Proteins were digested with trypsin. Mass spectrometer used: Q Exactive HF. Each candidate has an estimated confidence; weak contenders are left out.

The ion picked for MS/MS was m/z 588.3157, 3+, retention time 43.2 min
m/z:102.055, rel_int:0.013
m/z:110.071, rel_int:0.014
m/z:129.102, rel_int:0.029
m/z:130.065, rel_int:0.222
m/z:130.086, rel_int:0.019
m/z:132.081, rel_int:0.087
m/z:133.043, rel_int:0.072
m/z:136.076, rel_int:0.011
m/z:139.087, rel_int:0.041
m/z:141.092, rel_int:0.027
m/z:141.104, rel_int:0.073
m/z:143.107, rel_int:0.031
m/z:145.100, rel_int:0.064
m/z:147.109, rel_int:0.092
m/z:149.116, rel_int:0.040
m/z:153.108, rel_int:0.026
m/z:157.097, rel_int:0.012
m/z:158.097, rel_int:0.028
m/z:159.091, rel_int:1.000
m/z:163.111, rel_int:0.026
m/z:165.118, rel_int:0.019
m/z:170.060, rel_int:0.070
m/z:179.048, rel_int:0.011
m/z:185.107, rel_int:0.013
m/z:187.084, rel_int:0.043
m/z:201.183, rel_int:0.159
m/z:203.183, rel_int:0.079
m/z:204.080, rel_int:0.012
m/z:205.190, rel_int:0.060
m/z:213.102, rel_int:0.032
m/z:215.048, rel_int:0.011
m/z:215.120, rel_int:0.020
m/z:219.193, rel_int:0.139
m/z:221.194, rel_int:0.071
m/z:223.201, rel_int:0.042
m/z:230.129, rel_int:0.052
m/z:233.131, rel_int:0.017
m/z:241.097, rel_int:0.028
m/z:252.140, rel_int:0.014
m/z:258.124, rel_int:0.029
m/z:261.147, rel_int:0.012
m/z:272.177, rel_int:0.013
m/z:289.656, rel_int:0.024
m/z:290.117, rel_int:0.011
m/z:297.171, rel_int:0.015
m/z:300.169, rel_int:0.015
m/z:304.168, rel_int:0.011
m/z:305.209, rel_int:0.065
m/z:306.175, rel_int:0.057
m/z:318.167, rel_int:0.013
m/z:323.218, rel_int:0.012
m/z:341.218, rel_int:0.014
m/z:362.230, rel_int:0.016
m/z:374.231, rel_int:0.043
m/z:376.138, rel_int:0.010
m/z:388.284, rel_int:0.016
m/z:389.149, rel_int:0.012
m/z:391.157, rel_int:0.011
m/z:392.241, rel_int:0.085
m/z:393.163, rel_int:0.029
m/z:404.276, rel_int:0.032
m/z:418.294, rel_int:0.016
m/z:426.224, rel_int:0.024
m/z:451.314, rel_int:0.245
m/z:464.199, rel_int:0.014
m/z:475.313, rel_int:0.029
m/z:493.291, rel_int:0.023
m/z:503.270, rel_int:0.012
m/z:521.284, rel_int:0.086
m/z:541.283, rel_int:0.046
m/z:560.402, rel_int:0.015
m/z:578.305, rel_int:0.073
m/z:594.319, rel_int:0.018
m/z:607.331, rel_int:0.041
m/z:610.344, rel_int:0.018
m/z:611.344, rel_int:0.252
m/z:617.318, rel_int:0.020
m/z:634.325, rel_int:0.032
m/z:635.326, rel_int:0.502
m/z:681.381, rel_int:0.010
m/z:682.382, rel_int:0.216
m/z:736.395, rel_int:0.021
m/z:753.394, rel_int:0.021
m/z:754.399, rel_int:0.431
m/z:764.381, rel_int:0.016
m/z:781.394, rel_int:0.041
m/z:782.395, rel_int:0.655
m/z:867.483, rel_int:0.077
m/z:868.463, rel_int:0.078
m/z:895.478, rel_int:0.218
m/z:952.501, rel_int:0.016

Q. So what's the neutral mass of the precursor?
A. 1761.925 Da, the result of (m/z minus 1.00728) times 3.

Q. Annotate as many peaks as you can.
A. {"y1 +K[iTRAQ8plex]": 451.314, "y2 +C[Carbamidomethyl]": 611.344, "y2²⁺": 306.175, "y3 +A": 682.382, "y4 +W": 868.463, "b1 +[iTRAQ8plex]-S": 392.241, "b2 +E": 521.284, "b3 +G": 578.305, "b4 +G": 635.326, "b5 +F": 782.395, "b6 +I": 895.478, "y2-NH3": 594.319, "y4-NH3²⁺": 426.224, "b2-H2O": 503.270, "b4-H2O": 617.318, "b5-H2O": 764.381, "a2": 493.291, "a4": 607.331, "a5": 754.399, "a6": 867.483, "internal WA-CO": 230.129, "internal WA": 258.124, "internal IW": 300.169, "internal EGGF": 391.157, "imm(E)": 102.055, "imm(C(cam))": 133.043, "imm(W)": 159.091, "whole tag": 305.209}

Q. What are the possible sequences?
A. [iTRAQ8plex]-SEGGFIWAC[Carbamidomethyl]K[iTRAQ8plex] (prob. 0.99)

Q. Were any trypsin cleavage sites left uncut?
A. Missed cleavages: none.

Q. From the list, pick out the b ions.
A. b1, b2, b3, b4, b5 and b6.

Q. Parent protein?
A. Isocitrate dehydrogenase [NADP] (IDH1, A0A452F4R6), residues 261 to 270; number of other genes with the same peptide: 1.

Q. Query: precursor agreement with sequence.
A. Compared with the calculated m/z (588.3184), the error amounts to -4.6 ppm.